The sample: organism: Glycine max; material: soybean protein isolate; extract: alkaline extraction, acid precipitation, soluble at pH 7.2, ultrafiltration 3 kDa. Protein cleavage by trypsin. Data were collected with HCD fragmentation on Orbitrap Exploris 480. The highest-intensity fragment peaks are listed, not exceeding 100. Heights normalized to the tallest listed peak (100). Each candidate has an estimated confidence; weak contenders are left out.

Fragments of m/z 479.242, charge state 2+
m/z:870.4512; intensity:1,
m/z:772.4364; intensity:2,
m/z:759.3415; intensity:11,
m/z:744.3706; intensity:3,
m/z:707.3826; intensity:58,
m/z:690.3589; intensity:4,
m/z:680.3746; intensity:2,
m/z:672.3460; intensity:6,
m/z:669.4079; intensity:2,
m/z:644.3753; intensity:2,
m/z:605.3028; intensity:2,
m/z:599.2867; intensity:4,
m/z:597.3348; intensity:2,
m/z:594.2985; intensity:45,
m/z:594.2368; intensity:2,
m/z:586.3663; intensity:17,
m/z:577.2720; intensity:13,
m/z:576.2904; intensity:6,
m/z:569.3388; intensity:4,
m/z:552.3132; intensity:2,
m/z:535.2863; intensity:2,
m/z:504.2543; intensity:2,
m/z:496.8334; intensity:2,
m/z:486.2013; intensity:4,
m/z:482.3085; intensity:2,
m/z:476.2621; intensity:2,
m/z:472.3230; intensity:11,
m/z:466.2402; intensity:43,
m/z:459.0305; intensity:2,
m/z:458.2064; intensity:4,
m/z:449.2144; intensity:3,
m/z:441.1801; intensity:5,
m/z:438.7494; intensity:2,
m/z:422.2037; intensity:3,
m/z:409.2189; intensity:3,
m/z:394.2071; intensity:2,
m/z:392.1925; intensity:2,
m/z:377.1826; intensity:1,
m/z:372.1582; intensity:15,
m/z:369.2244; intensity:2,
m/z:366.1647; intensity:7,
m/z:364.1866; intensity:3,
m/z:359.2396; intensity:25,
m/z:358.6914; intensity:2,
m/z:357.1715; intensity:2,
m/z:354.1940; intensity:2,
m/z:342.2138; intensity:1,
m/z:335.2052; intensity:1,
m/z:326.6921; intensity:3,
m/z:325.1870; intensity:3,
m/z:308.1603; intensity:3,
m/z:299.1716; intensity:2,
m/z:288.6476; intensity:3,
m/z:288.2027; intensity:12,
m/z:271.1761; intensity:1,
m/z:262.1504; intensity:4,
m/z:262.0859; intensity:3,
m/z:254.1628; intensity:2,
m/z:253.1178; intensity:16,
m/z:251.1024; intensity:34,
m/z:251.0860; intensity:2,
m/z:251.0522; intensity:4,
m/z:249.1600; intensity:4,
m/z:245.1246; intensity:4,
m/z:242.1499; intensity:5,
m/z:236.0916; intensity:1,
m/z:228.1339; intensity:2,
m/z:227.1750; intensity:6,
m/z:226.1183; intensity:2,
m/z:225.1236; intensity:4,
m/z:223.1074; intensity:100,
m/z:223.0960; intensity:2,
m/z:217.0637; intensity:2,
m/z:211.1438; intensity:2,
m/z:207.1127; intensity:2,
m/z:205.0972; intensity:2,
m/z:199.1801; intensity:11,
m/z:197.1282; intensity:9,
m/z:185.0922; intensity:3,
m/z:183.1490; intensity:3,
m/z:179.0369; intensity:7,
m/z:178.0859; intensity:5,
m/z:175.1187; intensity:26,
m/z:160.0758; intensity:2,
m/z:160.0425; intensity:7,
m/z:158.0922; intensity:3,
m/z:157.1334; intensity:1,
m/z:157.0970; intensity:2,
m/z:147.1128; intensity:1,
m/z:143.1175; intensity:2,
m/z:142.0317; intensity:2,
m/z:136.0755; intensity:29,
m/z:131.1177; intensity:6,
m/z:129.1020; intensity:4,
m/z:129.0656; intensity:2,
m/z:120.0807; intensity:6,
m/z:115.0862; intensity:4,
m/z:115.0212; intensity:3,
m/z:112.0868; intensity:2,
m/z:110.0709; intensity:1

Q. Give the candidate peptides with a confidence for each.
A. SYLQGFSR
Posterior probability: 99%

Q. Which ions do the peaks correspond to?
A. 112.0868 (imm. R-NH3) | 120.0807 (imm. F) | 136.0755 (imm. Y) | 158.0922 (y1-NH3) | 175.1187 (y1) | 205.0972 (internal GF) | 223.1074 (a2) | 242.1499 (internal LQ) | 245.1246 (y2-NH3) | 251.1024 (b2) | 262.1504 (y2) | 288.6476 (y5-H2O++) | 299.1716 (internal LQG) | 354.1940 (y6++) | 364.1866 (b3) | 392.1925 (y3-NH3) | 409.2189 (y3) | 449.2144 (y4-NH3) | 466.2402 (y4) | 576.2904 (y5-H2O) | 577.2720 (y5-NH3) | 594.2985 (y5) | 690.3589 (y6-NH3) | 707.3826 (y6) | 870.4512 (y7)

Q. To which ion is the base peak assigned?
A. It is a2 at m/z 223.1074: the first 2 residues (SY), charge 1+, minus CO.

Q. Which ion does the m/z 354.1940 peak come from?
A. m/z 354.1940, ion y6++, the last 6 residues (LQGFSR), charge 2+.

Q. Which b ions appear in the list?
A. b2 and b3.

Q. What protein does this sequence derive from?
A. Beta-conglycinin alpha subunit 1 (CG-3, P0DO16, Glycine max), residues 332 to 339; the same sequence is also encoded elsewhere (other genes: 5).